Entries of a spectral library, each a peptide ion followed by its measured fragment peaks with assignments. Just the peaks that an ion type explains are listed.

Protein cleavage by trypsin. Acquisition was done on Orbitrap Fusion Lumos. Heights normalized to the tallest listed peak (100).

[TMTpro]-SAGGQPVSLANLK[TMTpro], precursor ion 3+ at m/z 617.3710
169.133 <9> [PV-CO internal];
197.128 <3> [PV internal];
201.123 <2> [SL internal];
266.149 <18> [PVS-H2O internal];
284.159 <8> [PVS internal];
299.170 <1> [LAN internal];
305.213 <3> [tag ion];
386.203 <1> [SLAN internal];
392.245 <3> [b1];
451.319 <33> [y1];
463.282 <6> [b2];
520.304 <9> [b3];
564.403 <14> [y2];
577.325 <12> [b4];
661.418 <4> [y3-NH3];
677.387 <11> [a5];
678.446 <20> [y3];
705.383 <100> [b5];
732.456 <5> [y4-NH3];
749.482 <15> [y4];
845.540 <1> [y5-NH3];
862.566 <3> [y5];
873.510 <2> [a7];
901.503 <5> [b7];
932.571 <3> [y6-NH3];
949.597 <8> [y6];
970.524 <8> [b8-H2O];
988.535 <4> [b8]
Conf.: confident

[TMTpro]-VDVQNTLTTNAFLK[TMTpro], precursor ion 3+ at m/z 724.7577
305.214 <49> [tag ion];
404.284 <13> [b1];
451.321 <100> [y1];
519.311 <54> [b2];
564.405 <57> [y2];
618.380 <38> [b3];
711.473 <46> [y3];
746.434 <54> [b4];
782.513 <24> [y4];
860.483 <26> [b5];
943.521 <22> [b6-H2O];
961.534 <25> [b6];
1046.617 <13> [a7];
1074.612 <18> [b7]
Conf.: confident

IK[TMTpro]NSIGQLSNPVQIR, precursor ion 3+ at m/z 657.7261
201.123 <5> [SI internal];
202.082 <9> [NS internal];
288.202 <5> [y2];
299.171 <4> [IGQ internal];
305.214 <17> [tag ion];
306.694 <5> [y5++];
325.188 <8> [PVQ internal];
330.722 <13> [b3++];
365.232 <20> [b4-H2O++];
374.237 <14> [b4++];
416.262 <8> [y3];
515.330 <4> [y4];
518.796 <6> [y9-H2O++];
546.393 <42> [b2];
547.351 <11> [K[TMTpro]N internal];
595.357 <14> [y5-NH3];
612.381 <59> [y5];
616.374 <13> [K[TMTpro]NS-H2O internal];
634.385 <11> [K[TMTpro]NS internal];
660.435 <12> [b3];
709.397 <6> [y6-NH3];
719.472 <6> [a4];
726.425 <28> [y6];
729.458 <15> [b4-H2O];
747.469 <28> [b4];
796.428 <4> [y7-NH3];
813.456 <99> [y7];
832.557 <5> [a5];
860.555 <9> [b5];
908.530 <7> [y8-H2O];
917.571 <8> [b6];
926.539 <47> [y8];
1054.599 <20> [y9];
1093.611 <4> [y10-H2O];
1111.620 <100> [y10];
1224.711 <11> [y11];
1311.739 <4> [y12]
Conf.: confident

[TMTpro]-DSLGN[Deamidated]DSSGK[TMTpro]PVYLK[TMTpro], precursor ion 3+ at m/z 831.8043
305.213 <40> [tag ion];
420.241 <57> [b1];
451.320 <76> [y1];
507.274 <17> [b2];
564.400 <36> [y2];
620.358 <19> [b3];
727.465 <49> [y3];
785.912 <75> [b10++];
786.413 <83> [b10++ iso1];
792.402 <54> [b5];
793.990 <26> [y9++];
794.492 <33> [y9++ iso1];
826.137 <14> [precursor-NH3+++];
851.502 <15> [y10++];
852.000 <23> [y10++ iso1];
907.428 <36> [b6];
923.586 <100> [y5]
Conf.: confident

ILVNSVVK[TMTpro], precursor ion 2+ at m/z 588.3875
199.180 <29> [a2];
202.082 <4> [NS internal];
213.160 <4> [LV internal];
214.118 <7> [VN internal];
227.175 <41> [b2];
283.140 <14> [VNS-H2O internal];
301.150 <15> [VNS internal];
305.214 <5> [tag ion];
326.243 <6> [b3];
327.203 <4> [LVN internal];
400.218 <3> [VNSV internal];
414.234 <4> [LVNS internal];
451.320 <67> [y1];
509.306 <3> [b5-H2O];
527.318 <2> [b5];
550.388 <100> [y2];
649.456 <25> [y3];
718.476 <2> [y4-H2O];
736.488 <27> [y4];
832.517 <3> [y5-H2O];
833.502 <5> [y5-NH3];
850.531 <24> [y5];
932.568 <4> [y6-NH3];
949.600 <8> [y6]
Conf.: confident